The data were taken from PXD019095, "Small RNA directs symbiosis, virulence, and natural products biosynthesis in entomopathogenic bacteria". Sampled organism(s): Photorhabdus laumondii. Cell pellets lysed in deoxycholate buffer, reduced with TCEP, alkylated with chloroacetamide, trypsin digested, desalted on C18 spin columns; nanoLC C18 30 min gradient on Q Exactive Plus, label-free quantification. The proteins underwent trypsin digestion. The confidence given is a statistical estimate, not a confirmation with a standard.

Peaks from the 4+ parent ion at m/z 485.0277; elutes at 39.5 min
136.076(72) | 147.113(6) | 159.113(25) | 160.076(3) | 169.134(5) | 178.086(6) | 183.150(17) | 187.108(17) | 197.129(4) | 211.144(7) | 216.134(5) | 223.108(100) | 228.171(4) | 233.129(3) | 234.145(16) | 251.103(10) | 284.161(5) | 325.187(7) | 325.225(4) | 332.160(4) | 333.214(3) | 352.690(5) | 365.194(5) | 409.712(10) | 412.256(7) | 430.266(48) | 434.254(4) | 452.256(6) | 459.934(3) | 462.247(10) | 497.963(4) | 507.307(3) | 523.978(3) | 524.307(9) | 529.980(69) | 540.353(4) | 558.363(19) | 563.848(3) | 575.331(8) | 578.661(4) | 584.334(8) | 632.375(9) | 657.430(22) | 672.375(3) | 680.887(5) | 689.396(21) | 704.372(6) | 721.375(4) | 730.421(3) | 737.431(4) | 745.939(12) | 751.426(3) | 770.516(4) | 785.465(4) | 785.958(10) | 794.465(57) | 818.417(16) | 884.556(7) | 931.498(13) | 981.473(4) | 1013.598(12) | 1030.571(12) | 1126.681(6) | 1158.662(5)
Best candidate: VSYPINHIENIVKPVSK (0.99)
Error: +1.8 ppm; Matched intensity: 85%; Backbone bonds with an ion: 15 of 16; Organism: Photorhabdus laumondii; Neutral mass: 1936.082 Da; Order not shown by the fragments: V1-S2
Interpreted peaks: {"internal SY-CO": 223.11, "immonium Y": 136.08, "y14+++": 529.98, "y14++": 794.47, "y4": 430.27, "a2": 159.11, "y6": 657.43, "y12++": 689.40, "y5": 558.36, "b2": 187.11, "internal PI-CO": 183.15, "y2": 234.15, "y13++": 745.94, "y9": 1013.60, "internal PINH": 462.25, "internal SY": 251.10, "y14-NH3++": 785.96, "y11++": 632.38, "y15+++": 584.33, "internal PINHI": 575.33, "y8": 884.56, "y4-H2O": 412.26, "internal PI": 211.14, "internal PIN": 325.19, "y1": 147.11, "y10": 1126.68, "internal PINHIE": 704.37, "internal INH": 365.19, "y12-NH3++": 680.89, "internal PV-CO": 169.13, "y2-H2O": 216.13, "internal PVS": 284.16, "internal VKP": 325.23, "y7": 770.52, "b3-H2O": 332.16, "internal PV": 197.13, "y5-H2O": 540.35, "y14-H2O++": 785.47, "y13-NH3++": 737.43, "internal VK": 228.17, "y9++": 507.31, "y3": 333.21, "y12+++": 459.93, "y10++": 563.85}